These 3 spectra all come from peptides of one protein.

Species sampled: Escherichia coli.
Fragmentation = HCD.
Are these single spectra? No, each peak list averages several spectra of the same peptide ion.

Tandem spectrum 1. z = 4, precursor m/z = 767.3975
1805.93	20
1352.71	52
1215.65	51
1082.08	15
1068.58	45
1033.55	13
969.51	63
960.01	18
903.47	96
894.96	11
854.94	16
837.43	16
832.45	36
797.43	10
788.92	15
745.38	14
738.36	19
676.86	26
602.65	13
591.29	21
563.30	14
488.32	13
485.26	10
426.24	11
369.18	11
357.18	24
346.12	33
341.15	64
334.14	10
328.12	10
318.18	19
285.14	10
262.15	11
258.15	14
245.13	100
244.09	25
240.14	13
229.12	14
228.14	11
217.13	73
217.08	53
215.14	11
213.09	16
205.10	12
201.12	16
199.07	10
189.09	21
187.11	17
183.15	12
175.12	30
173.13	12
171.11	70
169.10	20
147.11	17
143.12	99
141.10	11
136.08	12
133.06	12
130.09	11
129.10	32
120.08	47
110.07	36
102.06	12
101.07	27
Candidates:
  AVSEEFGLAPFLPDQIHFVHSQELLSR: very strong
What each peak is:
1805.93	20 "y15"
1352.71	52 "y11"
1215.65	51 "y10"
1082.08	15 "y18^2+"
1068.58	45 "y9"
1033.55	13 "y17^2+"
969.51	63 "y8"
960.01	18 "y16^2+"
903.47	96 "y15^2+"
894.96	11 "?"
854.94	16 "y14^2+"
837.43	16 "?"
832.45	36 "y7"
797.43	10 "y13^2+"
788.92	15 "y13-NH3^2+"
745.38	14 "?"
738.36	19 "int. PDQIHF"
676.86	26 "y11^2+"
602.65	13 "y15^3+"
591.29	21 "int. PDQIH"
563.30	14 "?"
488.32	13 "y4"
485.26	10 "y8^2+"
426.24	11 "?"
369.18	11 "b4-H2O"
357.18	24 "int. DQI"
346.12	33 "int. SEE"
341.15	64 "int. PDQ"
334.14	10 "int. EFG"
328.12	10 "int. SEE-H2O"
318.18	19 "int. FGL"
285.14	10 "int. HF"
262.15	11 "y2"
258.15	14 "b3"
245.13	100 "int. PF"
244.09	25 "int. DQ"
240.14	13 "b3-H2O"
229.12	14 "?"
228.14	11 "?"
217.13	73 "int. PF-CO"
217.08	53 "int. SE"
215.14	11 "?"
213.09	16 "int. PD"
205.10	12 "int. FG"
201.12	16 "int. LS"
199.07	10 "int. SE-H2O"
189.09	21 "int. SE-CO"
187.11	17 "int. VS"
183.15	12 "?"
175.12	30 "y1"
173.13	12 "int. LS-CO"
171.11	70 "b2"
169.10	20 "int. AP"
147.11	17 "?"
143.12	99 "a2"
141.10	11 "int. AP-CO"
136.08	12 "?"
133.06	12 "?"
130.09	11 "?"
129.10	32 "?"
120.08	47 "imm. F"
110.07	36 "imm. H"
102.06	12 "imm. E"
101.07	27 "imm. Q"

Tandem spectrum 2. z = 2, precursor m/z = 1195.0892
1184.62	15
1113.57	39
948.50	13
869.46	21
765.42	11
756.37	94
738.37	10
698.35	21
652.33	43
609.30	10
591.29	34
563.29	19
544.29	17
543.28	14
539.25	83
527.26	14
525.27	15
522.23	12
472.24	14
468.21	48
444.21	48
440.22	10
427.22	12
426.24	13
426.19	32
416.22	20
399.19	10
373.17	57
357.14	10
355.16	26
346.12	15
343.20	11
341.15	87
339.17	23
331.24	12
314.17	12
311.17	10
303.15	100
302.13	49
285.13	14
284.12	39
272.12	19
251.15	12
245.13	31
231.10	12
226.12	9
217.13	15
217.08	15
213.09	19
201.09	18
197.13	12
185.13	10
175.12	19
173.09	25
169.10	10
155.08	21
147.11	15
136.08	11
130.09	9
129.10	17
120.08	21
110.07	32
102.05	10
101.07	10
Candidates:
  ATEAAVSEEFGLAPFLPDQIHF: very strong
What each peak is:
1184.62	15 "?"
1113.57	39 "y9"
948.50	13 "?"
869.46	21 "y7"
765.42	11 "?"
756.37	94 "y6"
738.37	10 "?"
698.35	21 "int. PFLPDQ"
652.33	43 "?"
609.30	10 "?"
591.29	34 "int. PDQIH"
563.29	19 "?"
544.29	17 "y4"
543.28	14 "b6"
539.25	83 "?"
527.26	14 "y4-NH3"
525.27	15 "b6-H2O"
522.23	12 "?"
472.24	14 "?"
468.21	48 "?"
444.21	48 "b5"
440.22	10 "?"
427.22	12 "?"
426.24	13 "?"
426.19	32 "b5-H2O"
416.22	20 "?"
399.19	10 "?"
373.17	57 "b4"
357.14	10 "?"
355.16	26 "b4-H2O"
346.12	15 "int. SEE"
343.20	11 "?"
341.15	87 "int. PDQ"
339.17	23 "?"
331.24	12 "?"
314.17	12 "?"
311.17	10 "?"
303.15	100 "y2"
302.13	49 "b3"
285.13	14 "y2-H2O"
284.12	39 "b3-H2O"
272.12	19 "int. EAA"
251.15	12 "int. IH"
245.13	31 "int. PF"
231.10	12 "int. TE"
226.12	9 "?"
217.13	15 "int. PF-CO"
217.08	15 "int. SE"
213.09	19 "int. PD"
201.09	18 "int. EA"
197.13	12 "?"
185.13	10 "int. LA"
175.12	19 "?"
173.09	25 "b2"
169.10	10 "int. AP"
155.08	21 "b2-H2O"
147.11	15 "?"
136.08	11 "?"
130.09	9 "?"
129.10	17 "?"
120.08	21 "imm. F"
110.07	32 "imm. H"
102.05	10 "imm. E"
101.07	10 "imm. Q"

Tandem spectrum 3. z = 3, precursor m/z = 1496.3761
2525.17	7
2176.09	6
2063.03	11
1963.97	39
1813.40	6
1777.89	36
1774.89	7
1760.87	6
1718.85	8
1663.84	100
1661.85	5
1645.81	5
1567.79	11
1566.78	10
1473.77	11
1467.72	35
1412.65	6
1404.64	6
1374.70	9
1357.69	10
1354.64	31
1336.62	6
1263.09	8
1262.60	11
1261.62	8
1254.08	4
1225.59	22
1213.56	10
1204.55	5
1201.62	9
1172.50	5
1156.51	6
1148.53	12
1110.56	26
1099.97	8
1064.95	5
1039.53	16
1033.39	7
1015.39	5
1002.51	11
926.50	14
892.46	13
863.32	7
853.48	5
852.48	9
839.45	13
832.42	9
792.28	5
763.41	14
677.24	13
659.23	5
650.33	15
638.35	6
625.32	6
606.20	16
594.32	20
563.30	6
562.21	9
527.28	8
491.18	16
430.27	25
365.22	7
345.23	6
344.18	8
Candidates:
  APDYDDWSTPSELGHAGLNGDILVWNPVLEDAFELSSMGIR: very strong
What each peak is:
2525.17	7 "?"
2176.09	6 "?"
2063.03	11 "y18"
1963.97	39 "y17"
1813.40	6 "?"
1777.89	36 "y16"
1774.89	7 "?"
1760.87	6 "y16-NH3"
1718.85	8 "?"
1663.84	100 "y15"
1661.85	5 "?"
1645.81	5 "?"
1567.79	11 "y14 M+1"
1566.78	10 "y14"
1473.77	11 "?"
1467.72	35 "y13"
1412.65	6 "b26^2+"
1404.64	6 "?"
1374.70	9 "?"
1357.69	10 "?"
1354.64	31 "y12"
1336.62	6 "y12-H2O"
1263.09	8 "?"
1262.60	11 "?"
1261.62	8 "?"
1254.08	4 "b24-NH3^2+"
1225.59	22 "y11"
1213.56	10 "?"
1204.55	5 "b23-NH3^2+"
1201.62	9 "?"
1172.50	5 "?"
1156.51	6 "b22^2+"
1148.53	12 "?"
1110.56	26 "y10"
1099.97	8 "b21^2+"
1064.95	5 "?"
1039.53	16 "y9"
1033.39	7 "b9-H2O"
1015.39	5 "?"
1002.51	11 "?"
926.50	14 "?"
892.46	13 "y8"
863.32	7 "b7"
853.48	5 "?"
852.48	9 "?"
839.45	13 "?"
832.42	9 "y15^2+"
792.28	5 "int. PDYDDW"
763.41	14 "y7"
677.24	13 "b6"
659.23	5 "b6-H2O"
650.33	15 "y6"
638.35	6 "?"
625.32	6 "int. PVLEDA"
606.20	16 "int. PDYDD"
594.32	20 "?"
563.30	6 "y5"
562.21	9 "b5"
527.28	8 "?"
491.18	16 "int. PDYD"
430.27	25 "?"
365.22	7 "?"
345.23	6 "y3"
344.18	8 "?"

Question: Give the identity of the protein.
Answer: Aspartate--ammonia ligase (asnA, P00963).

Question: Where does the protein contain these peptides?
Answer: ATEAAVSEEFGLAPFLPDQIHF (146-167), AVSEEFGLAPFLPDQIHFVHSQELLSR (150-176), APDYDDWSTPSELGHAGLNGDILVWNPVLEDAFELSSMGIR (215-255).

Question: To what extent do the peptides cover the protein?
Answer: Coverage 22% (72/330 residues).